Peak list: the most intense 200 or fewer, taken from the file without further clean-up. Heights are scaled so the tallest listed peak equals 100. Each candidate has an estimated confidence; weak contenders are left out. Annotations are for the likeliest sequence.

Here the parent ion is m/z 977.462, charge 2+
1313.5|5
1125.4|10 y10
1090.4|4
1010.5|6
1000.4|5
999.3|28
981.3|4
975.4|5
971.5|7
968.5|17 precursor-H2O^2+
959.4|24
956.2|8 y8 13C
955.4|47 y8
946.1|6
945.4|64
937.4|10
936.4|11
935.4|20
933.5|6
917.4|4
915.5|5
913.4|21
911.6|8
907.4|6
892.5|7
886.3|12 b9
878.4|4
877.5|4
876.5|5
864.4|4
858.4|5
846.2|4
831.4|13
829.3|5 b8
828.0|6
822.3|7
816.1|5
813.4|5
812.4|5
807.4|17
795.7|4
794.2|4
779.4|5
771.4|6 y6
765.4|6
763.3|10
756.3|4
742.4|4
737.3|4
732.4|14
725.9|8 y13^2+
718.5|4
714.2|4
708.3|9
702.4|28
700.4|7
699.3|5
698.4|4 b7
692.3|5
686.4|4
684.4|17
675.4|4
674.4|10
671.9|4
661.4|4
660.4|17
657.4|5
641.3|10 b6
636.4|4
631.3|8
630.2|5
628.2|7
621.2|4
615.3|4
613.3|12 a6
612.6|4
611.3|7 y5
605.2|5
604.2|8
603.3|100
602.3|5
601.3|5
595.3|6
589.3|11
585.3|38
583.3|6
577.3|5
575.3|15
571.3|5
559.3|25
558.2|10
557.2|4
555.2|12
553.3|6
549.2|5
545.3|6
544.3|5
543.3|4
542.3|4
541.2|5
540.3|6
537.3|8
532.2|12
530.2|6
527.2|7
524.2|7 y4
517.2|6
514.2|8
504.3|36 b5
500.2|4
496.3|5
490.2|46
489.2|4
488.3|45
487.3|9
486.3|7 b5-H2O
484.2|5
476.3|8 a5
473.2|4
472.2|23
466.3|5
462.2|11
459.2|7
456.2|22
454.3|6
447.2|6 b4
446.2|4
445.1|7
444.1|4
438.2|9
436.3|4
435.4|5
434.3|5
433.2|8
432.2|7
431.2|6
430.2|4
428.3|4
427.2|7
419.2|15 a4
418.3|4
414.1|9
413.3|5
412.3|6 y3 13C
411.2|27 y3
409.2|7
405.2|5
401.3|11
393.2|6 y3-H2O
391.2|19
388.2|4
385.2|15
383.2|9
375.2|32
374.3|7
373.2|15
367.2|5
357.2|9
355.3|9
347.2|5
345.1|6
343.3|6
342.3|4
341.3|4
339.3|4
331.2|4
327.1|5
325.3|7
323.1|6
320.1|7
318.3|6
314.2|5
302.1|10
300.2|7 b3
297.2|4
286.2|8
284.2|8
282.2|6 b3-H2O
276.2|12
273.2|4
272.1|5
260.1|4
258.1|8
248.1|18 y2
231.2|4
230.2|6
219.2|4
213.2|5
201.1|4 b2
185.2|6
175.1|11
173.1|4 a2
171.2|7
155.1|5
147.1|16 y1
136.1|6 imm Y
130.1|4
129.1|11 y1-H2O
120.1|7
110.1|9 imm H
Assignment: ISVM[+15.9949]GHGMGIPSC[+57.0215]SIYTK, 98%
PTMs: oxidation on M4 and carbamidomethylation on C13; Formula: C83H136N22O26S3; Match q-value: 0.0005; Order not shown by the fragments: I1-S2, P11-S12

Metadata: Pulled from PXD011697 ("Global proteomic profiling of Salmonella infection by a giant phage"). The biological source of the sample is Salmonella phage SPN3US. Conditions of this sample: material: cells; medium: M9CA medium with glucose. Protease used: trypsin. Instrument used: Orbitrap Fusion Lumos. Low-resolution MS/MS; allow 0.5 m/z on fragment masses.